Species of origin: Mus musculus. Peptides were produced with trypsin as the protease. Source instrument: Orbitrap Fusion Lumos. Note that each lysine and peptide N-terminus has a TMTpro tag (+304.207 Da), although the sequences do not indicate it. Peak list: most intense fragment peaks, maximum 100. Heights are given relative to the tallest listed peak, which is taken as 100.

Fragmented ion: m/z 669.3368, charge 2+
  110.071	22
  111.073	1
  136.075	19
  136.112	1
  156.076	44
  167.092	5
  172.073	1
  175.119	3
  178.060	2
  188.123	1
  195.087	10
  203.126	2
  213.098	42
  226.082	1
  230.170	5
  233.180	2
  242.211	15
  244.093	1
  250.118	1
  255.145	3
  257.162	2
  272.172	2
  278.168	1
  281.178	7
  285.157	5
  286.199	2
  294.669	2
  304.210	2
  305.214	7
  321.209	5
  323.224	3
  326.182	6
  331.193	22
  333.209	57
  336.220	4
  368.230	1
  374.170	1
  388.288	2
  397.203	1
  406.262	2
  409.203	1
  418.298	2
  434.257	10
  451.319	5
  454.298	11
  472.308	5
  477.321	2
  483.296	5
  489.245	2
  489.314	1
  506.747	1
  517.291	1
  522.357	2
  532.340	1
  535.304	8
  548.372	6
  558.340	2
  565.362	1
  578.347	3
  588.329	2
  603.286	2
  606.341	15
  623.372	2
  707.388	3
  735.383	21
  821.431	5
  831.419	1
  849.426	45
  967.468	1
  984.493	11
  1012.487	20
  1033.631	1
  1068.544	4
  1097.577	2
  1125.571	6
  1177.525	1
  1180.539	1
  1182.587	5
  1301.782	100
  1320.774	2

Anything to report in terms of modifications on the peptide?
No, none to report.

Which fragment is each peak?
156.076 is y1 +H | 213.098 is y2 +G | 326.182 is y3 +L | 489.245 is y4 +Y | 603.286 is y5 +N | 434.257 is b1 +E | 535.304 is b2 +T | 606.341 is b3 +A | 735.383 is b4 +E | 849.426 is b5 +N | 1012.487 is b6 +Y | 1125.571 is b7 +L | 1182.587 is b8 +G | 195.087 is y2-H2O | 517.291 is b2-H2O | 588.329 is b3-H2O | 831.419 is b5-H2O | 406.262 is a1 | 578.347 is a3 | 707.388 is a4 | 821.431 is a5 | 984.493 is a6 | 1097.577 is a7 | 226.082 is int EN-H2O | 244.093 is int EN | 110.071 is imm. H | 136.075 is imm. Y | 305.214 is intact tag

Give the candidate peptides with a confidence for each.
ETAENYLGH - 99%